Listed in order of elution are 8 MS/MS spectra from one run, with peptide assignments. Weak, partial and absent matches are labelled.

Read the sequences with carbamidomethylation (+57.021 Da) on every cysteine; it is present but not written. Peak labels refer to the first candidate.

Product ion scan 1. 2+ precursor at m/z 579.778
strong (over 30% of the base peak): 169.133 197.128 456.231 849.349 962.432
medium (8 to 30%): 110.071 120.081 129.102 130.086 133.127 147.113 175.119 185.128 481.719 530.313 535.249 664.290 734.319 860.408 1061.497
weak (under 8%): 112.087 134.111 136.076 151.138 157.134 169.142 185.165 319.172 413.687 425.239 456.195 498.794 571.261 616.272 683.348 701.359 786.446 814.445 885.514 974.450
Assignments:
  175.12 y_1 +R
  319.17 y_3 +GS
  456.23 y_4 +H
  571.26 y_5 +D
  734.32 y_6 +Y
  849.35 y_7 +D
  962.43 y_8 +L
  481.72 y_8++
  1061.50 y_9 +V
  197.13 b_2 +PV
  425.24 b_4 +LD
  169.13 a_2
  110.07 Imm-H
  112.09 Imm-R-NH3
  136.08 Imm-Y
Best hit: PVLDYDHGSR
P(correct): 0.99
Alternative assignments: n/a
Chemical formula: C50H75N15O17
Explained intensity: 66%
Organism: Homo sapiens
Precursor neutral mass: 1157.541 Da
Order taken from the database: G8-S9

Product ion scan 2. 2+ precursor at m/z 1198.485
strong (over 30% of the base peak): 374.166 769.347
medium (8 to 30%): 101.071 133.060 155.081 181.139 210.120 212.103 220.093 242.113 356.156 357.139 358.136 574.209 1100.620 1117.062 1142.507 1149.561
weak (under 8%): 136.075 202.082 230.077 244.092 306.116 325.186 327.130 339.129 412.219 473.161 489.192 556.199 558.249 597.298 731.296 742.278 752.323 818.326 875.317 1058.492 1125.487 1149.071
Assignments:
  133.06 y_1 +N
  220.09 y_2 +S
  374.17 y_4 +PG
  489.19 y_5 +D
  731.30 y_8 +GQG
  818.33 y_9 +S
  1142.51 y_12 +PNL
  230.08 b_2 +ND
  358.14 b_3 +Q
  473.16 b_4 +D
  574.21 b_5 +T
  875.32 b_7 +WD
  356.16 y_4-H2O
  357.14 y_4-NH3
  1125.49 y_12-NH3
  556.20 b_5-H2O
  742.28 b_6-H2O
  202.08 a_2
  155.08 internal PG
  212.10 internal NP
  242.11 internal PGS
  244.09 internal DQ
  325.19 internal PNL
  327.13 internal GDPG
  412.22 internal PNLS
  597.30 internal PNLSGQ
  101.07 Imm-Q
  136.08 Imm-Y
Best hit: NDQDTWDYTNPNLSGQGDPGSN selected as M+1
P(correct): 0.65
Alternative assignments: NDQDTWDYTN[Deamidated]PNLSGQGDPGSN, 0.25
The 1 Da shift has two readings: isotope or deamidation.
Organism: Homo sapiens
Precursor neutral mass: 2394.955 Da (M+1 peak)

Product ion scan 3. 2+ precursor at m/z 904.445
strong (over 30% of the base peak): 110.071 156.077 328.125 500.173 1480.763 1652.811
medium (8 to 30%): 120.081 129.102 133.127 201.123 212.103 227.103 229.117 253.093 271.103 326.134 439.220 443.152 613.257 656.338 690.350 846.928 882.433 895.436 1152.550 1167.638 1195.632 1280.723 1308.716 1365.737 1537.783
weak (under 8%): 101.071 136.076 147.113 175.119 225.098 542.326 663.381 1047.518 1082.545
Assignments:
  156.08 y_1 +H
  271.10 y_2 +D
  328.13 y_3 +G
  443.15 y_4 +D
  500.17 y_5 +G
  613.26 y_6 +L
  1152.55 y_11
  656.34 b_6
  882.43 b_8 +PE
  1082.55 b_10 +LS
  1195.63 b_11 +L
  1308.72 b_12 +L
  1365.74 b_13 +G
  1480.76 b_14 +D
  1537.78 b_15 +G
  1652.81 b_16 +D
  253.09 y_2-H2O
  229.12 a_2
  1167.64 a_11
  1280.72 a_12
  895.44 parent-H2O++
  201.12 internal LS
  227.10 internal PE
  110.07 Imm-H
Best hit: [Acetyl]-DVAEAKPELSLLGDGDH
P(correct): 0.90
Alternative assignments: n/a
Chemical formula: C77H122N20O30
Explained intensity: 80%
Organism: Homo sapiens
Precursor neutral mass: 1806.875 Da
Order taken from the database: D1-K6, P7-E8, L9-S10

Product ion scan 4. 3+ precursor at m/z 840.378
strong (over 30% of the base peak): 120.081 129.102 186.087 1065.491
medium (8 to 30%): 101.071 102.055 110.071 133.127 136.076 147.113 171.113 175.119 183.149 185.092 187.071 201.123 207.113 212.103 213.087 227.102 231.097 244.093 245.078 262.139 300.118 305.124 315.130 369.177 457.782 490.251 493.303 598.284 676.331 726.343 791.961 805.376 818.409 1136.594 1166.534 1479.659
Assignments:
  147.11 y_1 +K
  262.14 y_2 +D
  490.25 y_4 +DL
  676.33 y_5 +W
  805.38 y_6 +E
  1065.49 y_8 +PY
  1166.53 y_9 +T
  1479.66 y_12 +PTD
  186.09 b_3 +AGG
  315.13 b_4 +E
  129.10 y_1-H2O
  101.07 a_2
  244.09 internal GGE
  300.12 internal PDS
  598.28 internal PDSLGQ
  102.06 Imm-E
  136.08 Imm-Y
Best hit: AGGEPDSLGQQPTDTPYEWDLDK
P(correct): 0.90
Alternative assignments: n/a
Chemical formula: C109H159N27O42
Explained intensity: 44%
Organism: Homo sapiens
Precursor neutral mass: 2518.112 Da
Order taken from the database: A1-G3, P5-Q11, P12-D14, P16-Y17, D20-L21

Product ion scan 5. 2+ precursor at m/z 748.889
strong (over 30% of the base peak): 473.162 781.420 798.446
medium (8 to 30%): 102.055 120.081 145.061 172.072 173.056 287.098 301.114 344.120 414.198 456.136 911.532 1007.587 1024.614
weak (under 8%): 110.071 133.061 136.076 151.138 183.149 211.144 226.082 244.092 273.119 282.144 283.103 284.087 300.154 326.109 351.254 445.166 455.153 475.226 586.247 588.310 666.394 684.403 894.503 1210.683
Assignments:
  133.06 y_1 +N
  475.23 y_4 +RGE
  588.31 y_5 +L
  798.45 y_7 +PI
  911.53 y_8 +L
  1024.61 y_9 +L
  1210.68 y_11 +GE
  173.06 b_1 +[Carbamyl]-E
  287.10 b_2 +N
  344.12 b_3 +G
  473.16 b_4 +E
  586.25 b_5 +L
  244.09 y_2-H2O
  301.11 y_3-H2O
  781.42 y_7-NH3
  894.50 y_8-NH3
  1007.59 y_9-NH3
  326.11 b_3-H2O
  455.15 b_4-H2O
  456.14 b_4-NH3
  145.06 a_1
  445.17 a_4
  172.07 internal NG
  183.15 internal LP-CO
  211.14 internal LP
  282.14 internal GEL-H2O
  300.15 internal GEL
  414.20 internal NGEL
  666.39 internal PILRGE
  102.06 Imm-E
Best hit: [Carbamyl]-ENGELLPILRGEN
P(correct): 0.99
Alternative assignments: n/a
Chemical formula: C63H105N19O23
Explained intensity: 90%
Organism: Homo sapiens
Precursor neutral mass: 1495.763 Da
Order taken from the database: P7-I8, R10-E12

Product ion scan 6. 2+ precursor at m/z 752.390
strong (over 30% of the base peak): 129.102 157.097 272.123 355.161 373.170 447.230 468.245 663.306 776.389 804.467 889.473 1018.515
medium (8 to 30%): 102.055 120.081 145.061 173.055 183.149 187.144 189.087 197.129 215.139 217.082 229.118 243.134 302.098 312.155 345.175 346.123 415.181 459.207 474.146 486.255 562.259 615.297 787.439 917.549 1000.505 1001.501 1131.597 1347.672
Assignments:
  447.23 y_4
  562.26 y_5 +D
  663.31 y_6 +T
  776.39 y_7 +I
  889.47 y_8 +I
  1018.52 y_9 +E
  1131.60 y_10 +I
  1347.67 y_12 +DT
  157.10 b_1 +[Carbamyl]-I
  272.12 b_2 +D
  373.17 b_3 +T
  486.26 b_4 +I
  615.30 b_5 +E
  145.06 y_2-H2O
  1000.51 y_9-H2O
  355.16 b_3-H2O
  468.25 b_4-H2O
  129.10 a_1
  345.18 a_3
  187.14 internal TI-CO
  189.09 internal DT-CO
  197.13 internal TI-H2O
  215.14 internal TI
  217.08 internal DT
  243.13 internal IE
  459.21 internal DTIE
  102.06 Imm-E
  1001.50 y_9-H2O iso1
Best hit: [Carbamyl]-IDTIEIITDRQSG
P(correct): 0.90
Alternative assignments: n/a
Chemical formula: C62H106N18O25
Explained intensity: 80%
Organism: Homo sapiens
Precursor neutral mass: 1502.765 Da
Order taken from the database: R10-G13

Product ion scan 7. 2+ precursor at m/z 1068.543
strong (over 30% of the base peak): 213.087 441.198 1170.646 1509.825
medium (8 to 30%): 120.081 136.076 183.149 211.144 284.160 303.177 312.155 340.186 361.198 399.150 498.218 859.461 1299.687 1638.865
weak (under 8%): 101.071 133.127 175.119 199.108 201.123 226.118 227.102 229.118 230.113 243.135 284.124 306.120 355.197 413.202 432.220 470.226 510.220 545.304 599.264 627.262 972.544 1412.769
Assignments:
  175.12 y_1 +R
  303.18 y_2 +Q
  432.22 y_3 +E
  545.30 y_4 +I
  859.46 y_7 +SNI
  972.54 y_8 +L
  1170.65 y_10 +PT
  1299.69 y_11 +E
  1412.77 y_12 +L
  1509.83 y_13 +P
  1638.87 y_14 +E
  284.12 b_3 +DAP
  399.15 b_4 +D
  498.22 b_5 +V
  627.26 b_6 +E
  470.23 a_5
  599.26 a_6
  183.15 internal PL-CO
  199.11 internal PT
  201.12 internal LS
  211.14 internal PL
  213.09 internal PD
  227.10 internal EP
  229.12 internal VE
  243.14 internal LE
  312.16 internal PDV
  340.19 internal EPL
  441.20 internal PDVE
  101.07 Imm-Q
Best hit: DAPDVEPLEPTLSNIIEQR
P(correct): 0.98
Alternative assignments: n/a
Chemical formula: C92H150N24O34
Explained intensity: 86%
Organism: Homo sapiens
Precursor neutral mass: 2135.071 Da
Order taken from the database: D1-P3, P10-T11, S13-I15

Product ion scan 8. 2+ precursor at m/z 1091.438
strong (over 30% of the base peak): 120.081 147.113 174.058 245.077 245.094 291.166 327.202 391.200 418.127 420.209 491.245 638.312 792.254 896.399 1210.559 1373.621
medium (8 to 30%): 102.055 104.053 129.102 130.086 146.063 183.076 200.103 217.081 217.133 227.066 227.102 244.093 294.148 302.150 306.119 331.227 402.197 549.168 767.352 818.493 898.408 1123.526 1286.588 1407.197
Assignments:
  147.11 y_1 +K
  291.17 y_3 +GS
  420.21 y_4 +E
  491.25 y_5 +A
  638.31 y_6 +F
  767.35 y_7 +E
  896.40 y_8 +E
  1123.53 y_10 +NI
  1210.56 y_11 +S
  1373.62 y_12 +Y
  129.10 y_1-H2O
  130.09 y_1-NH3
  402.20 y_4-H2O
  102.06 Imm-E
  104.05 Imm-M
  120.08 Imm-F
Best hit: [Carbamyl]-MEDM[Oxidation]NEYSNIEEFAEGSK
P(correct): 0.70
Alternative assignments: [Carbamyl]-M[Oxidation]EDMNEYSNIEEFAEGSK, 0.30
The doubt is over which residue is modified.
Organism: Homo sapiens
Precursor neutral mass: 2180.861 Da

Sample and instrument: Species: Homo sapiens. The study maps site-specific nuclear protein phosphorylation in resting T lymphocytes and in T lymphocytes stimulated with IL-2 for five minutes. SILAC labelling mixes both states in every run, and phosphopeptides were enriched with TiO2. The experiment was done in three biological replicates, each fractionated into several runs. The sample: material: T lymphocyte nuclei; extract: TiO2 phosphopeptide enrichment; silac mix: resting vs IL-2 stimulated 5 min. Fragmentation | HCD.